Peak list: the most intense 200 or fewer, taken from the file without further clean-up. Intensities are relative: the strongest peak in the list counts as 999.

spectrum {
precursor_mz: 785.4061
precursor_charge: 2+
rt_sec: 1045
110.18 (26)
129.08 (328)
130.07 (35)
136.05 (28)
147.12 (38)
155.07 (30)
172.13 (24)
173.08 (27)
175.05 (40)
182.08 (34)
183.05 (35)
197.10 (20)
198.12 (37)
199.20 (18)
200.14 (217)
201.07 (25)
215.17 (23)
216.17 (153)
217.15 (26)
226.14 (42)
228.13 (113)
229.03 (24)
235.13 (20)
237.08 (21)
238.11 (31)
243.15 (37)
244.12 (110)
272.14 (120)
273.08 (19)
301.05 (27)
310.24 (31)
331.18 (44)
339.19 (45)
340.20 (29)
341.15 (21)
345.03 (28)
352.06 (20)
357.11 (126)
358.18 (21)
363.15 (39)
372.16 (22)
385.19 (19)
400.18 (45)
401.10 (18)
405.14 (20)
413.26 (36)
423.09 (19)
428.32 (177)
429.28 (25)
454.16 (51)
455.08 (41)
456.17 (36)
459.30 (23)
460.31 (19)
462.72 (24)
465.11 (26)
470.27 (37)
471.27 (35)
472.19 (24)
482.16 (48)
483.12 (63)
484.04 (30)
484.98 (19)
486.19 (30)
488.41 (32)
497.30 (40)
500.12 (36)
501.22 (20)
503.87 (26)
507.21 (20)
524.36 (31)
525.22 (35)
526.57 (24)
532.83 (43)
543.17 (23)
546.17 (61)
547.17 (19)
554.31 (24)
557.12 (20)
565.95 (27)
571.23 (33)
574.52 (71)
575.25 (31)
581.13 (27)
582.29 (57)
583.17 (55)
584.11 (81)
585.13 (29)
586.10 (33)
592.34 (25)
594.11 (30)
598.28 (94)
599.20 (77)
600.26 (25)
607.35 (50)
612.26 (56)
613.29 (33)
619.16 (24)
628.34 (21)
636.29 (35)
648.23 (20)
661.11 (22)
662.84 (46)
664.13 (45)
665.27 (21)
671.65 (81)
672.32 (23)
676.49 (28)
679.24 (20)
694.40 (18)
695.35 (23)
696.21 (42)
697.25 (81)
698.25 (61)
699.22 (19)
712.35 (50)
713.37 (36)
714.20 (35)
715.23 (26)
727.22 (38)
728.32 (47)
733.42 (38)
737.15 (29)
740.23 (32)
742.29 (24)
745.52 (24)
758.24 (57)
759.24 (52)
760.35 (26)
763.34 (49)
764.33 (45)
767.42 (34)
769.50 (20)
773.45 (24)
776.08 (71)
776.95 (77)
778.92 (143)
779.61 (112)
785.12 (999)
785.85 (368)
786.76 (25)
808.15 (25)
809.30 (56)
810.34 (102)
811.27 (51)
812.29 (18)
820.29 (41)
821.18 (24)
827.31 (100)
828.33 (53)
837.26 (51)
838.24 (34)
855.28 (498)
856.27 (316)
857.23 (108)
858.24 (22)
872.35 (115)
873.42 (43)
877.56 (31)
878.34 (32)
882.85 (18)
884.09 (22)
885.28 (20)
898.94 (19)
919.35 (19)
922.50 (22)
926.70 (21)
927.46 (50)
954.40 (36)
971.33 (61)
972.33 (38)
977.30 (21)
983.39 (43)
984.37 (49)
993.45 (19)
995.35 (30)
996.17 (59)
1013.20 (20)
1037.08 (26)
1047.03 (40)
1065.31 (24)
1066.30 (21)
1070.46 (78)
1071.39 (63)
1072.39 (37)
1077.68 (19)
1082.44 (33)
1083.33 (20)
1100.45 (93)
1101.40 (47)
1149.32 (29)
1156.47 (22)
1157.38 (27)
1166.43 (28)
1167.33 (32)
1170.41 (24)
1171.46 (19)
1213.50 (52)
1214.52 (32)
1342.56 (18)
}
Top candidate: NIELEVC(cam)NPTKPR
Posterior probability: 99%
Modified residues: carbamidomethylation on C7; Error: -0.3 ppm; Share of listed intensity explained: 17%; Cleavages seen: 11 of 12; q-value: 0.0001; Protein: Ribosome biogenesis protein NOP53 (CG1785, Q9W3C2); Protein positions: 112-124
Peak identities:
ion	m/z
y_1	175.05
a_2	200.14
b_2	228.13
y_2	272.14
b_3-H2O	339.19
b_3	357.11
b_3 M+1	358.18
y_3	400.18
b_4	470.27
a_5	571.23
b_5-NH3	582.29
y_5	598.28
b_5	599.20
b_5 M+1	600.26
y_10++	607.35
y_6-NH3	695.35
y_6	712.35
y_12++	728.32
y_7	872.35
y_7 M+1	873.42
y_8	971.33
y_9-H2O	1082.44
y_9-H2O M+1	1083.33
y_9	1100.45
y_9 M+1	1101.40
b_10	1170.41
b_10 M+1	1171.46
y_10	1213.50
y_10 M+1	1214.52
y_11	1342.56

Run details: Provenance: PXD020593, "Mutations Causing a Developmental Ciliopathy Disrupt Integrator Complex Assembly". Organisms in this study: Drosophila melanogaster and Homo sapiens. The sample: strain: S2. Digestion: trypsin. Instrument: Orbitrap Fusion. Fragment tolerance: 0.5 m/z.